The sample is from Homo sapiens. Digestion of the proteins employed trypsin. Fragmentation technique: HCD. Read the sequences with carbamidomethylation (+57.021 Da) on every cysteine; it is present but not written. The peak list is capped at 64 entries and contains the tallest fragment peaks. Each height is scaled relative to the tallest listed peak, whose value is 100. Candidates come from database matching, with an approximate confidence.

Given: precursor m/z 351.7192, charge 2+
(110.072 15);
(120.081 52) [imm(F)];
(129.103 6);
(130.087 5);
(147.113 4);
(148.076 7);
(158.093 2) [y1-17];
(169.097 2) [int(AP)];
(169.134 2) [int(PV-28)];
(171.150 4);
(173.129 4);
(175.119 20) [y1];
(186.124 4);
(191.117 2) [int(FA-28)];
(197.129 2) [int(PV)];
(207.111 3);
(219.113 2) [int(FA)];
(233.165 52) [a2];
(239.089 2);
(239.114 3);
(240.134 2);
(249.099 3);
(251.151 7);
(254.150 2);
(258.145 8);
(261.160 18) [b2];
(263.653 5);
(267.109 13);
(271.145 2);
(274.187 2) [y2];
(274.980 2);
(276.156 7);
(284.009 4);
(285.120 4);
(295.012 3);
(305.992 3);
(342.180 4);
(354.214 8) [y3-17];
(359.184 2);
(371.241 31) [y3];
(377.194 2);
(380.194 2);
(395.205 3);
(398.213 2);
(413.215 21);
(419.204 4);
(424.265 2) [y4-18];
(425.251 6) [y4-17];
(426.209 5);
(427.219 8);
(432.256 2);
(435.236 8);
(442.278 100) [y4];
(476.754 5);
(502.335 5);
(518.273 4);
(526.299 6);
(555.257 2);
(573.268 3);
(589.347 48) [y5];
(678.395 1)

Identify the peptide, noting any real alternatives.
LFAPVR
Conf.: very strong

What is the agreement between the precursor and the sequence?
The expected m/z is 351.7185, making the error +2.0 ppm.

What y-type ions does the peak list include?
y1, y2, y3, y4 and y5.

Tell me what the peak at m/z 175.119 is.
The peak at m/z 175.119 is y1: the last residue (R), charge 1+.

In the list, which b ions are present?
b2.